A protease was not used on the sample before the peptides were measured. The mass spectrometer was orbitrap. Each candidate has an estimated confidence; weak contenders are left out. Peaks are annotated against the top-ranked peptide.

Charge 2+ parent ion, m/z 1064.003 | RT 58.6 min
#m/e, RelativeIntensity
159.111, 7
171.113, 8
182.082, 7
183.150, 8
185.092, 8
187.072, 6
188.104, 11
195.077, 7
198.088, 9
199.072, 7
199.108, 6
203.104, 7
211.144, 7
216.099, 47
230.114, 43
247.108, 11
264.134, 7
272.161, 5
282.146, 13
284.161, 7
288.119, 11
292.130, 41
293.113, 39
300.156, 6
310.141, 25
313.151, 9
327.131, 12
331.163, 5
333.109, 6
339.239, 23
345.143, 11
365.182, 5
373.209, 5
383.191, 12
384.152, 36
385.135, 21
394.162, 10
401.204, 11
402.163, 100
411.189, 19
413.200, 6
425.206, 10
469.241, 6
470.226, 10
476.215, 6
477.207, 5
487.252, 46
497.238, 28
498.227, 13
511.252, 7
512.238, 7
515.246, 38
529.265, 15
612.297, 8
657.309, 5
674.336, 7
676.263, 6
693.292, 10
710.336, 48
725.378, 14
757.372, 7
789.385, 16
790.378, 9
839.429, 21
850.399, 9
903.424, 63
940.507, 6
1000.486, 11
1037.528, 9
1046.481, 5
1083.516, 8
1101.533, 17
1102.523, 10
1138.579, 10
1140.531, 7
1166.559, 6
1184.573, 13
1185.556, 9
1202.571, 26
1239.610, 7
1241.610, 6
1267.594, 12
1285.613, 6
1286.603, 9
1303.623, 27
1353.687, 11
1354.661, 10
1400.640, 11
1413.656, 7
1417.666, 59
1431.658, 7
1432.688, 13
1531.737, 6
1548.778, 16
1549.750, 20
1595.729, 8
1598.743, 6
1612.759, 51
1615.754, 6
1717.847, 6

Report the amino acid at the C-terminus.
Y = tyrosine.

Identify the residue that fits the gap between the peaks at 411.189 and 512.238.
For a gap of 101.049, the match is threonine (T), with residue mass 101.048.

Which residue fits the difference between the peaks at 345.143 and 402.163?
The spacing comes out at 57.020. That corresponds to glycine (G), residue mass 57.021.

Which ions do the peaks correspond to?
| m/z | ion |
|---|---|
| 171.113 | GI internal |
| 182.082 | y_1 |
| 183.150 | IP-CO internal |
| 185.092 | TT-H2O internal |
| 187.072 | EG internal |
| 188.104 | a_2 |
| 198.088 | b_2-H2O |
| 199.072 | b_2-NH3 |
| 199.108 | PT internal |
| 203.104 | TT internal |
| 211.144 | IP internal |
| 216.099 | b_2 |
| 230.114 | TQ internal |
| 282.146 | EGI-H2O internal |
| 288.119 | TEG internal |
| 292.130 | y_2-H2O |
| 293.113 | y_2-NH3 |
| 300.156 | EGI internal |
| 310.141 | y_2 |
| 313.151 | NPT internal |
| 327.131 | b_3-H2O |
| 331.163 | TTQ internal |
| 339.239 | PIK internal |
| 345.143 | b_3 |
| 384.152 | b_4-H2O |
| 385.135 | b_4-NH3 |
| 394.162 | y_3-NH3 |
| 401.204 | TEGI internal |
| 402.163 | b_4 |
| 411.189 | y_3 |
| 487.252 | a_5 |
| 497.238 | b_5-H2O |
| 512.238 | y_4 |
| 515.246 | b_5 |
| 529.265 | PTTTQ internal |
| 612.297 | b_6 |
| 710.336 | y_6 |
| 725.378 | b_7 |
| 850.399 | b_16-NH3++ |
| 940.507 | b_9 |
| 1285.613 | b_12-H2O |
| 1286.603 | b_12-NH3 |
| 1303.623 | b_12 |
| 1400.640 | b_13-NH3 |
| 1417.666 | b_13 |
| 1595.729 | y_14-NH3 |
| 1598.743 | b_15-NH3 |
| 1612.759 | y_14 |
| 1615.754 | b_15 |

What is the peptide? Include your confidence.
NTEGIPIKSTM(ox)DNPTTTQY
Posterior probability: 0.99

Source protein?
Dynein light chain roadblock-type 1 (DYNLRB1, Q9NP97), residues 24 to 42.

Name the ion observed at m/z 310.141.
m/z 310.141, ion y_2, the last 2 residues (QY), charge 1+.

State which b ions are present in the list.
b2, b3, b4, b5, b6, b7, b9, b12, b13 and b15.

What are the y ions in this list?
y1, y2, y3, y4, y6 and y14.